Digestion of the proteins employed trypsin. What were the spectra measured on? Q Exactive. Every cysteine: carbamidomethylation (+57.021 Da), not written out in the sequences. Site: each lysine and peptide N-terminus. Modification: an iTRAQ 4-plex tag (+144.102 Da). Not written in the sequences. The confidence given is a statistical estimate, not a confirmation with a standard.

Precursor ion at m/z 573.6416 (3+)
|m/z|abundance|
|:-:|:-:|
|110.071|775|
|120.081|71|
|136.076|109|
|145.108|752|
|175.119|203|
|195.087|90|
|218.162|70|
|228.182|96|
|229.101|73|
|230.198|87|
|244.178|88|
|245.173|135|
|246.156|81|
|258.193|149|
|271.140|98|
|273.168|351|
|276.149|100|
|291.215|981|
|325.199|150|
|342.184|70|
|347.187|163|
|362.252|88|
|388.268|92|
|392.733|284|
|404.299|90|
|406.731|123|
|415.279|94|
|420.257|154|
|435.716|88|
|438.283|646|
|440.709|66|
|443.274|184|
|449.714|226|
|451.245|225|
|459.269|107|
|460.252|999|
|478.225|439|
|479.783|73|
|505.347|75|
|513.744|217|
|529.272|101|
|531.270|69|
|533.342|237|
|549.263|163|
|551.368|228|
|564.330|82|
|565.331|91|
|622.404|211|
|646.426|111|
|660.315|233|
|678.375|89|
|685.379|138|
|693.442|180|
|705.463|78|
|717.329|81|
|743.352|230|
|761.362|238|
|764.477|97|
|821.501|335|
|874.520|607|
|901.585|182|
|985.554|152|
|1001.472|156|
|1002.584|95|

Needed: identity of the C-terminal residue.
K, that is, lysine.

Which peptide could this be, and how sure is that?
{"MAPSETHGAAAIFK": "99%"}

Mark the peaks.
291.22 y1 +K, 438.28 y2 +F, 551.37 y3 +I, 622.40 y4 +A, 693.44 y5 +A, 764.48 y6 +A, 821.50 y7 +G, 479.78 y8(2+) +H, 276.15 b1 +M, 347.19 b2 +A, 531.27 b4 +PS, 660.32 b5 +E, 761.36 b6 +T, 449.71 b7(2+) +H, 478.23 b8(2+) +G, 513.74 b9(2+) +A, 549.26 b10(2+) +A, 743.35 b6-18, 440.71 b7-18(2+), 195.09 int. HG, 271.14 int. GAAA, 110.07 Imm-H, 120.08 Imm-F, 145.11 tag ion

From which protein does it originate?
Myoferlin (Myof, Q69ZN7), residues 1067 to 1080.

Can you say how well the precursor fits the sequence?
Taking 573.6428 as the calculated m/z, the error equals -2.1 ppm.

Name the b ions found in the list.
b1, b2, b4, b5, b6, b7, b8, b9 and b10.

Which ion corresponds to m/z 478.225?
You are looking at b8(2+) at m/z 478.225, which corresponds to the first 8 residues (MAPSETHG), charge 2+.